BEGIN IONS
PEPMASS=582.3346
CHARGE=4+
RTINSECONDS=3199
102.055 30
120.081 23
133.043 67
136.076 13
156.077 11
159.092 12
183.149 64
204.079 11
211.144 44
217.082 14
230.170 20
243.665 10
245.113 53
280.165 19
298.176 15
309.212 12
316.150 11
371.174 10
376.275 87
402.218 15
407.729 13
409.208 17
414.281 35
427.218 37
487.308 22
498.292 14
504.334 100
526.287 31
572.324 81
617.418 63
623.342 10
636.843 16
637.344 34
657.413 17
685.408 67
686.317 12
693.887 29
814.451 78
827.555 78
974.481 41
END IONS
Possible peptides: {"[TMT6plex]-GDLGLEC[Carbamidomethyl]PLSEVPIIQK[TMT6plex]": "almost certain"}
Chemical formula: C98[13C]8H178N22[15N]2O31S
Calculated mass: 2325.3020 Da
Cleavages seen: 9 of 16
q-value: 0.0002
Measured neutral mass: 2325.309 Da
Residues whose order the peaks leave open: G1-D2, L3-G4, P8-V12, P13-I14
Annotation: 102.055 -> Imm-E, 133.043 -> Imm-C(cam), 183.149 -> internal PL-CO, 211.144 -> internal PL, 217.082 -> internal SE, 230.170 -> intact tag, 280.165 -> internal PLS-H2O, 298.176 -> internal PLS, 309.212 -> y3++, 316.150 -> internal SEV, 371.174 -> internal C[Carbamidomethyl]PL, 376.275 -> y1, 402.218 -> b2, 414.281 -> y5++, 427.218 -> internal PLSE, 487.308 -> a3, 504.334 -> y2, 526.287 -> internal PLSEV, 572.324 -> b4, 617.418 -> y3, 623.342 -> internal PLSEVP, 657.413 -> a5, 685.408 -> b5, 814.451 -> b6, 827.555 -> y5, 974.481 -> b7

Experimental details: Organism(s): Oceanidesulfovibrio marinus. The sample: run type: fraction series; strain: CS1; material: cells. The enzyme used for digestion was trypsin. The instrument was Q Exactive Plus, and the fragmentation method was HCD.